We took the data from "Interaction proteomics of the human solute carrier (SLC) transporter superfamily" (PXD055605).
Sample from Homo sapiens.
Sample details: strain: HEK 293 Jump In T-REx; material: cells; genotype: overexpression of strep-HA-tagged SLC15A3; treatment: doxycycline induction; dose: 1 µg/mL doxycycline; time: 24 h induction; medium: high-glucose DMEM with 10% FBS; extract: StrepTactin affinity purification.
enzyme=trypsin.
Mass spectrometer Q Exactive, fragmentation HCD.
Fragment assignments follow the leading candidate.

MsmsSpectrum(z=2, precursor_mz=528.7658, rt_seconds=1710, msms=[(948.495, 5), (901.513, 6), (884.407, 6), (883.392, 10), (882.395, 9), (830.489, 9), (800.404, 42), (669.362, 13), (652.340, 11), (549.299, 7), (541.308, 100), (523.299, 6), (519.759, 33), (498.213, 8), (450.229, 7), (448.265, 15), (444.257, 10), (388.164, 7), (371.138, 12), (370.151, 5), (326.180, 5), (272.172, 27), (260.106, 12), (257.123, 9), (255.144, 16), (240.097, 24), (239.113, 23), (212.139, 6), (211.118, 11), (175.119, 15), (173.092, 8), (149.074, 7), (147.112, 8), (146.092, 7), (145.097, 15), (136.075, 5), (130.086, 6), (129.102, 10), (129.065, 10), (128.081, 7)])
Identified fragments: y5 at 541.308, y7 at 800.404, p-H2O²⁺ at 519.759, y2 at 272.172, b2-NH3 at 240.097, b2-H2O at 239.113, y2-NH3 at 255.144, internal TA-CO at 145.097, y1 at 175.119, y6 at 669.362, b3-NH3 at 371.138, internal QM at 260.106, y6-NH3 at 652.340, y4 at 444.257, b2 at 257.123, b4-H2O at 498.213, internal TA at 173.092, b3 at 388.164, y5-H2O at 523.299, y3-NH3 at 326.180, b3-H2O at 370.151
Top candidate: QQMQPTAPR
Conf.: almost certain
Modified residues: none
Chemical formula: C43H73N15O14S
Calculated mass: 1055.5182 Da
Precursor error: -1.1 ppm
Backbone bonds with an ion: 6 of 8
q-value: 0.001